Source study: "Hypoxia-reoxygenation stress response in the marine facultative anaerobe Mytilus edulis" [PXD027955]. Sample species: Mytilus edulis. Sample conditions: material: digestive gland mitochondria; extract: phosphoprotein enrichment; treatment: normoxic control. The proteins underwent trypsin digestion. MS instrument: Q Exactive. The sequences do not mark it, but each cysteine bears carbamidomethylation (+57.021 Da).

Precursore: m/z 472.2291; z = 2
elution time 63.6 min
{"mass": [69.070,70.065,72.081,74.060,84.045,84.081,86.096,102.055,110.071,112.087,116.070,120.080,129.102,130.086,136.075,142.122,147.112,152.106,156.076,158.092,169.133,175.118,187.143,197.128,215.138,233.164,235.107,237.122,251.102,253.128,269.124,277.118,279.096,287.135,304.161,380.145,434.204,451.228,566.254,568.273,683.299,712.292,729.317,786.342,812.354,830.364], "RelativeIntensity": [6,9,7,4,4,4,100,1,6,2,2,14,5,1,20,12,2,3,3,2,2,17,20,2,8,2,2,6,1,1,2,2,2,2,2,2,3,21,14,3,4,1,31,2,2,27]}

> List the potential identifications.
ITYDFER
Probability: 99%
Close rivals: none

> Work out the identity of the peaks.
74.06 imm T | 84.05 imm E-H2O | 86.10 imm L/I | 102.06 imm E | 112.09 imm R-NH3 | 120.08 imm F | 136.08 imm Y | 158.09 y1-NH3 | 175.12 y1 | 187.14 a2 | 197.13 b2-H2O | 215.14 b2 | 251.10 int(YD-CO) | 277.12 int(FE) | 279.10 int(YD) | 287.14 y2-NH3 | 304.16 y2 | 380.15 int(TYD) | 434.20 y3-NH3 | 451.23 y3 | 566.25 y4 | 712.29 y5-NH3 | 729.32 y5 | 812.35 y6-H2O | 830.36 y6

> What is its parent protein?
FusA (MEDL_41049, A0A8S3T2H5), residues 156 to 162; it is shared, with other genes numbering 1.

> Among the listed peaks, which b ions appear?
b2.